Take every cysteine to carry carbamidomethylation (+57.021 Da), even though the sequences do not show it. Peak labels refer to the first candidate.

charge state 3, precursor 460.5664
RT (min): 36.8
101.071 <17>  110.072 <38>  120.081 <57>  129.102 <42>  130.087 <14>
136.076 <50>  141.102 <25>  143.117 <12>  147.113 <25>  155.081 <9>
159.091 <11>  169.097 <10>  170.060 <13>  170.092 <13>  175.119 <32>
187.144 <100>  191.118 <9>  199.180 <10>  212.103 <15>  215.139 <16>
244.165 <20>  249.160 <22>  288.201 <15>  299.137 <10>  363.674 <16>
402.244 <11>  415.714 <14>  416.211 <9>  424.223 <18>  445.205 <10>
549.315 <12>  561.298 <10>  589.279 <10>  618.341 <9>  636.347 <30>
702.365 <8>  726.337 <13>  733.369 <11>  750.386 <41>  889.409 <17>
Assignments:
- y1 +K, 147.113
- y2 +P, 244.165
- y5 +EDT, 589.279
- y6 +H, 726.337
- y6 2+, 363.674
- y7 +Y, 889.409
- y7 2+, 445.205
- b2 +TL, 215.139
- y1-H2O, 129.102
- y1-NH3, 130.087
- a2, 187.144
- H immonium, 110.072
- Y immonium, 136.076
Top candidate: TLIYYHEDTPK (99%)
Formula: C64H94N14O20
Error: +0.4 ppm
Explained intensity: 45%
Taxon: Dreissena polymorpha
Precursor neutral mass: 1378.677 Da
Order not fixed by the main ion series: T1-L2, I3-Y4, E7-T9
Probably co-isolated: APNSFNLR (2+), giving b2 169.097, y1 175.119, y2 288.201, y3 402.244, y4 549.315, y5 636.347, y6 750.386

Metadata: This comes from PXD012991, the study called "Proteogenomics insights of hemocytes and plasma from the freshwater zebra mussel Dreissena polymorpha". The sample under study is from Dreissena polymorpha. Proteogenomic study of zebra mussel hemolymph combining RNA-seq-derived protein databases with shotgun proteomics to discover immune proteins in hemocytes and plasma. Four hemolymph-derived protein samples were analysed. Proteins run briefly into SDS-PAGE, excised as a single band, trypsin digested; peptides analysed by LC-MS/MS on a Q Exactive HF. The digestion used trypsin.